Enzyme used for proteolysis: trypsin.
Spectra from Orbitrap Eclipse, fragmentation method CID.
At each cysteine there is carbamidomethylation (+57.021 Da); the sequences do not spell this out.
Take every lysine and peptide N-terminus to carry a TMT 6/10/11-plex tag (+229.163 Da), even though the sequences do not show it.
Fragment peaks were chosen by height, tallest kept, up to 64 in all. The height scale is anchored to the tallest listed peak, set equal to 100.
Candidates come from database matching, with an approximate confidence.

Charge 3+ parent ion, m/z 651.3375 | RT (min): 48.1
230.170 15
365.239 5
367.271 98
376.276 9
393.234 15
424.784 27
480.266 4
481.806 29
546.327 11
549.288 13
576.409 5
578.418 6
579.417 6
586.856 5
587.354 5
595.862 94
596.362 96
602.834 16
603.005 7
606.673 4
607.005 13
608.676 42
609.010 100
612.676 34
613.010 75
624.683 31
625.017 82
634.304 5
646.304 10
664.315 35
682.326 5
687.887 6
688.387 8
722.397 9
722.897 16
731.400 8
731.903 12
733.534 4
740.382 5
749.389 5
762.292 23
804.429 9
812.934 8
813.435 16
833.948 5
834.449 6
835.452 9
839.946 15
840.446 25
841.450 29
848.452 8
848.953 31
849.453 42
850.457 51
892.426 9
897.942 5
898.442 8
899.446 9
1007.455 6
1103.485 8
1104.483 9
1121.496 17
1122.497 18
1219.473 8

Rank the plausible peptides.
YSS(ph)DVENDKK
Match confidence: firm

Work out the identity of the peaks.
230.170 = intact tag; 365.239 = a1; 367.271 = y2 2+; 376.276 = y1; 393.234 = b1; 424.784 = y3 2+; 480.266 = b2; 481.806 = y4 2+; 546.327 = y5 2+; 549.288 = b3-H3PO4; 586.856 = y6-H2O 2+; 587.354 = y6-NH3 2+; 595.862 = y6 2+; 596.362 = y6 2+ M+1; 664.315 = b4-H3PO4; 687.887 = y8-H3PO4 2+; 688.387 = y8-H3PO4 2+ M+1; 731.400 = y9-H3PO4 2+; 731.903 = y9-H3PO4 2+ M+1; 733.534 = y2; 762.292 = b4; 892.426 = b6-H3PO4; 1121.496 = b8-H3PO4; 1122.497 = b8-H3PO4 M+1; 1219.473 = b8

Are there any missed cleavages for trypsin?
Count: 1. Location: after K9.